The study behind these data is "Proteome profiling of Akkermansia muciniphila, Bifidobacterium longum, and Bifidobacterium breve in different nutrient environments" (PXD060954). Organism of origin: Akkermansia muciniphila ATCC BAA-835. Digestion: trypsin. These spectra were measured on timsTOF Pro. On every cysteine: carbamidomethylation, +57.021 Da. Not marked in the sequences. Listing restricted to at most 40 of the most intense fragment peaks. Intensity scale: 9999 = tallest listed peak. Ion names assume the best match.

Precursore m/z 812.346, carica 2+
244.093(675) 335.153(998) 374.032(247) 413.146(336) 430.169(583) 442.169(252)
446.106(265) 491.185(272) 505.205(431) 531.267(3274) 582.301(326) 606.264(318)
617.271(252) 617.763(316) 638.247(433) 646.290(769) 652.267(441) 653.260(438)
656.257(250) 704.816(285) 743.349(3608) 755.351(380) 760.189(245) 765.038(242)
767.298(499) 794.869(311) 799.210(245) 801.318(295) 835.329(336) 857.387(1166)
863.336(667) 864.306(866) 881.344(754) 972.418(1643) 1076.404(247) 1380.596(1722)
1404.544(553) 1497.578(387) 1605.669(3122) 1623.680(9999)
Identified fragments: y2 +CR (335.153); y4 +PV (531.267); y5 +D (646.290); y6 +P (743.349); y7 +N (857.387); y8 +D (972.418); y11(2+) +GGF (617.271); y12 +F (1380.596); b2 +EN (244.093); b5 +FGG (505.205); b6 +F (652.267); b7 +D (767.298); b8 +N (881.344); b4-H2O (430.169); b8-H2O (863.336); b8-NH3 (864.306); b10-NH3 (1076.404); precursor (1623.680)
Best match: ENFGGFDNPDPVCR - 99%
Modified residues: only the fixed ones
Formula: C69H98N20O24S
Calculated mass: 1622.6784 Da
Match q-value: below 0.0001
Protein's organism: Akkermansia muciniphila
Observed mass: 1622.677 Da